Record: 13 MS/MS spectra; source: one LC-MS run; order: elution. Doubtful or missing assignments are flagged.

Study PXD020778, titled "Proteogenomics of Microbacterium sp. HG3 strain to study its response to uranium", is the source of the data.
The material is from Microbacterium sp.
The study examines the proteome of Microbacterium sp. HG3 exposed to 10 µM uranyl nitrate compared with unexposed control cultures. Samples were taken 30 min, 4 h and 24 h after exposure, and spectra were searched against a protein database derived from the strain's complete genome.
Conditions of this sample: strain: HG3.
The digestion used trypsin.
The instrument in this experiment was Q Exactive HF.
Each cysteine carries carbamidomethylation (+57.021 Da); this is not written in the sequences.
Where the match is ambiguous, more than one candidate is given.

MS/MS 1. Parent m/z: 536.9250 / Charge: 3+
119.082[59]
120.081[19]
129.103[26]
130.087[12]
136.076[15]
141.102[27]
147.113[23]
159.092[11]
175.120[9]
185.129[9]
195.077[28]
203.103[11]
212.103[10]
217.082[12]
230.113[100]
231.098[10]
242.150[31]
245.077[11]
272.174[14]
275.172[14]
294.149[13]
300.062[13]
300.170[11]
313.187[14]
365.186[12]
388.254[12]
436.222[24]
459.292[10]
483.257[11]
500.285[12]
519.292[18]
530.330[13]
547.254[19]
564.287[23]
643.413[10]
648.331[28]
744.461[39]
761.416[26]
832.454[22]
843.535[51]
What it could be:
#1 IWTEATDEVQAAM[+15.9949]K, probability 90%
Interpreted peaks: 147.113 y1 | 294.149 y2 | 365.186 y3 | 436.222 y4 | 564.287 y5 | 300.170 b2 | 129.103 y1-H2O | 130.087 y1-NH3 | 500.285 y5-CH4SO | 547.254 y5-NH3 | 272.174 a2 | 159.092 imm W
Probable co-eluting peptide: TQVTLAALGAK [z=2] - 230.113 b2 | 275.172 y3 | 388.254 y4 | 459.292 y5 | 530.330 y6 | 643.413 y7 | 744.461 y8 | 843.535 y9

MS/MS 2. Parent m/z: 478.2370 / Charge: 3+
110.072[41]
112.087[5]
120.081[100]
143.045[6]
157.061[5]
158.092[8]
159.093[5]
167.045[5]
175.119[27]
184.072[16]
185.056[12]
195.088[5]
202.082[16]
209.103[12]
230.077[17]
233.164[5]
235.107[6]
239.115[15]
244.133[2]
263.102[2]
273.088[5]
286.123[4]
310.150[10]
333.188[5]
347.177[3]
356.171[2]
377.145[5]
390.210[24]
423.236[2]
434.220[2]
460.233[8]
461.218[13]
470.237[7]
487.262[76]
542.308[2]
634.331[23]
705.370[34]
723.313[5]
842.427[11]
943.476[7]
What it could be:
#1 NDFLTHAFPGSAR, probability 99%
Interpreted peaks: 175.119 y1 | 333.188 y3 | 390.210 y4 | 487.262 y5 | 244.133 y5^2 | 634.331 y6 | 705.370 y7 | 842.427 y8 | 943.476 y9 | 230.077 b2 | 377.145 b3 | 158.092 y1-NH3 | 470.237 y5-NH3 | 202.082 a2 | 209.103 internal HA | 235.107 internal DF-CO | 239.115 internal TH | 263.102 internal DF | 310.150 internal THA | 356.171 internal HAF | 423.236 internal LTHA | 110.072 imm H | 112.087 imm R-NH3 | 120.081 imm F

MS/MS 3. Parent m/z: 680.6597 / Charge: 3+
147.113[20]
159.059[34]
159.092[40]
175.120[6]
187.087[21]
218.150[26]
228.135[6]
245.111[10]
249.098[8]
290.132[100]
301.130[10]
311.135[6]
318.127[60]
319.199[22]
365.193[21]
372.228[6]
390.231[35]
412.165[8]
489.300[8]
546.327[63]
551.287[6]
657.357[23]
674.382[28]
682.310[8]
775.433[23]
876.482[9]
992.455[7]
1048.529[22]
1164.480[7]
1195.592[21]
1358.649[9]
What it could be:
#1 MWVQHYFGDTTQGVATAK, probability 99%
Interpreted peaks: 147.113 y1 | 218.150 y2 | 319.199 y3 | 390.231 y4 | 489.300 y5 | 546.327 y6 | 674.382 y7 | 775.433 y8 | 876.482 y9 | 1048.529 y11 | 1195.592 y12 | 1358.649 y13 | 318.127 b2 | 682.310 b5 | 992.455 b7 | 1164.480 b9 | 372.228 y4-H2O | 657.357 y7-NH3 | 290.132 a2 | 228.135 internal VQ | 301.130 internal HY | 365.193 internal VQH | 159.092 imm W

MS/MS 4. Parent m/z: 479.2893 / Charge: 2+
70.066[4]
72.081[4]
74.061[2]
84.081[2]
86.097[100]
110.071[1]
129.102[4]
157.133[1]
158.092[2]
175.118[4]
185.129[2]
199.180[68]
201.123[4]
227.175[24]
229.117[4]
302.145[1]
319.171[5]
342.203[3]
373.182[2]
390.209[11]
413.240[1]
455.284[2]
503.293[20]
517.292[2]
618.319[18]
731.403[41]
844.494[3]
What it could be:
#1 LILDIAGSR, probability 99%
Interpreted peaks: 175.118 y1 | 319.171 y3 | 390.209 y4 | 503.293 y5 | 618.319 y6 | 731.403 y7 | 844.494 y8 | 227.175 b2 | 455.284 b4 | 158.092 y1-NH3 | 302.145 y3-NH3 | 373.182 y4-NH3 | 199.180 a2 | 157.133 internal IA-CO | 185.129 internal IA | 201.123 internal LD-CO | 229.117 internal LD | 342.203 internal ILD | 413.240 internal LDIA | 86.097 imm L/I

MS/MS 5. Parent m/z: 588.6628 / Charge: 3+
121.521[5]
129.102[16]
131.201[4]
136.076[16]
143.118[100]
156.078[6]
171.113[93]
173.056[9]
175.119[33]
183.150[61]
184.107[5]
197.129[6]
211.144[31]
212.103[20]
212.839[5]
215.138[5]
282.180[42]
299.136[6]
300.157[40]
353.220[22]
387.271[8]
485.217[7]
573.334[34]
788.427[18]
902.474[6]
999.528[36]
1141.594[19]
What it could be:
#1 GLELPIAAPNSQGELVR, probability 99%
Interpreted peaks: 175.119 y1 | 387.271 y3 | 573.334 y5 | 788.427 y7 | 902.474 y8 | 999.528 y9 | 1141.594 y11 | 171.113 b2 | 300.157 b3 | 143.118 a2 | 183.150 internal LP-CO | 184.107 internal PN-CO | 211.144 internal LP | 212.103 internal PN | 282.180 internal PIA | 299.136 internal PNS | 353.220 internal PIAA

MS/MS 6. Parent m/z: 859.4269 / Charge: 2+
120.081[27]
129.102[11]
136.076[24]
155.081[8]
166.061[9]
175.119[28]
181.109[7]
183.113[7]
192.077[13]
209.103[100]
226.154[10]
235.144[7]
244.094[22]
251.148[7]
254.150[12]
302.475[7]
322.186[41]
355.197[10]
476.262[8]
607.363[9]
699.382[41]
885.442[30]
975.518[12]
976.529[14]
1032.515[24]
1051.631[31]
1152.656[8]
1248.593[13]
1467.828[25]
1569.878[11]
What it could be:
#1 GADLLDTFGEPGGAELR, probability 90%
Interpreted peaks: 175.119 y1 | 699.382 y7 | 885.442 y9 | 1032.515 y10 | 1248.593 y12 | 244.094 b3 | 120.081 imm F

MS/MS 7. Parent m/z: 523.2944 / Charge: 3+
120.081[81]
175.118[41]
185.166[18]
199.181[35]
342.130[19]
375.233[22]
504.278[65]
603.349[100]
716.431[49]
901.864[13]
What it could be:
#1 LINAPEDVLVESLR, probability 90%
Interpreted peaks: 175.118 y1 | 375.233 y3 | 504.278 y4 | 603.349 y5 | 716.431 y6 | 199.181 a2 | 342.130 internal PED

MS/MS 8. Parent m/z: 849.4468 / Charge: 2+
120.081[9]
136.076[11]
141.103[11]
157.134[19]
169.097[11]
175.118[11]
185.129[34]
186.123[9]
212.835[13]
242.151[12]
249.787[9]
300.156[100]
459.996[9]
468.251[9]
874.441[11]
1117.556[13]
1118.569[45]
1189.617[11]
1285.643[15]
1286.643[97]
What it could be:
#1 ALDLPAPFAAEQDLAR, probability 90%
Interpreted peaks: 175.118 y1 | 1117.556 y10 | 1285.643 y12 | 185.129 b2 | 300.156 b3 | 157.134 a2 | 141.103 internal PA-CO | 169.097 internal PA | 120.081 imm F

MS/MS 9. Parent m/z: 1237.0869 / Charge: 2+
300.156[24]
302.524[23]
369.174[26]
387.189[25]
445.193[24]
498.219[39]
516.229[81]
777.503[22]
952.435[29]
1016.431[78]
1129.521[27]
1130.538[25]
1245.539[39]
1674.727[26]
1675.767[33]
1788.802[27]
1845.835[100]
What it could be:
#1 ESLDAIGIDTTLDIGQSASM[+15.9949]YEK, probability 60%
Interpreted peaks: 1016.431 y9 | 1129.521 y10 | 445.193 b4 | 516.229 b5 | 952.435 y9-CH4SO | 498.219 b5-H2O | 300.156 internal LDA | 387.189 internal SLDA

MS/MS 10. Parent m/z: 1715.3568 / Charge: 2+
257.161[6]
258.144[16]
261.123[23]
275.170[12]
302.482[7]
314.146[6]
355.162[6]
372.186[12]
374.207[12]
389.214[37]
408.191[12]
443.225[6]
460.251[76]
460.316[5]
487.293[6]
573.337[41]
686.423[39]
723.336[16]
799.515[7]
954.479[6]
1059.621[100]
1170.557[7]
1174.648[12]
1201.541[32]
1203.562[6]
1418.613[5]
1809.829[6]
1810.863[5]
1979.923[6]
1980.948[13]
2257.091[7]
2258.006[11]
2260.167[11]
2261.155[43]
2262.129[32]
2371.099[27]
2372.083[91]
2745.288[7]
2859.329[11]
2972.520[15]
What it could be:
#1 GYINPYFVTDPERQEAVFEDPYILIANQK, probability 45%
#2 GYLNPYFVTDPERQEAVFEDPYILIANQK, probability 45%
The I/L forms fit the peaks equally well.
Interpreted peaks (best match): 275.170 y2 | 389.214 y3 | 460.251 y4 | 573.337 y5 | 686.423 y6 | 799.515 y7 | 1059.621 y9 | 1174.648 y10 | 2260.167 y19 | 954.479 b8 | 1170.557 b10 | 1809.829 b15 | 1979.923 b17 | 2371.099 b20 | 257.161 y2-H2O | 258.144 y2-NH3 | 372.186 y3-NH3 | 443.225 y4-NH3 | 261.123 internal PY | 314.146 internal ANQ | 374.207 internal PYI | 408.191 internal PYF | 487.293 internal PYIL | 723.336 internal PYFVTD

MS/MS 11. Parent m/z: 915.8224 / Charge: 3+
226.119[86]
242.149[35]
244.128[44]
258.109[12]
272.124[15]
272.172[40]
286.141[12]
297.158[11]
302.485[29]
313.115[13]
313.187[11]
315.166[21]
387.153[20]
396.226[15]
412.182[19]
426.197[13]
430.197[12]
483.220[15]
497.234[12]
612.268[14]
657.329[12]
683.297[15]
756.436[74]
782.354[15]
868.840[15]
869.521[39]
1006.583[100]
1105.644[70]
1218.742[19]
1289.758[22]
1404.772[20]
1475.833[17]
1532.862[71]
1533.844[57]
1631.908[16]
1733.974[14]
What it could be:
#1 GSVADAEAVAAATVGADAIVHLGALGSVPR, probability 90%
Interpreted peaks: 272.172 y2 | 756.436 y8 | 869.521 y9 | 1006.583 y10 | 1105.644 y11 | 1218.742 y12 | 1289.758 y13 | 1404.772 y14 | 1475.833 y15 | 1532.862 y16 | 1631.908 y17 | 244.128 b3 | 315.166 b4 | 430.197 b5 | 226.119 b3-H2O | 297.158 b4-H2O | 412.182 b5-H2O | 483.220 b6-H2O | 612.268 b7-H2O | 683.297 b8-H2O | 782.354 b9-H2O | 242.149 internal AVA | 258.109 internal ADA | 272.124 internal AEA | 286.141 internal VAD | 313.187 internal AVAA | 387.153 internal ADAE

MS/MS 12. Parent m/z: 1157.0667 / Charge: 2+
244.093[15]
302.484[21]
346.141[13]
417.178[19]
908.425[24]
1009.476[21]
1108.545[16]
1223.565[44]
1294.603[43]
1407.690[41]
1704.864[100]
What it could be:
#1 DGAFFAPTVLADVTPEMNVYR, probability 90%
Interpreted peaks: 908.425 y7 | 1009.476 y8 | 1108.545 y9 | 1223.565 y10 | 1294.603 y11 | 1407.690 y12 | 1704.864 y15 | 244.093 b3

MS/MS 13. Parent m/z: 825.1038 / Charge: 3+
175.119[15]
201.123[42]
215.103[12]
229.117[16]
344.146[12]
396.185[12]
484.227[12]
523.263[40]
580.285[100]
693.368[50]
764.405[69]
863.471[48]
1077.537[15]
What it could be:
#1 EVGGALADAATLVDLDVVAIGGGFSR, probability 90%
Interpreted peaks: 175.119 y1 | 523.263 y5 | 580.285 y6 | 693.368 y7 | 764.405 y8 | 863.471 y9 | 229.117 b2 | 396.185 b5-H2O | 201.123 a2 | 215.103 internal VD | 344.146 internal DLD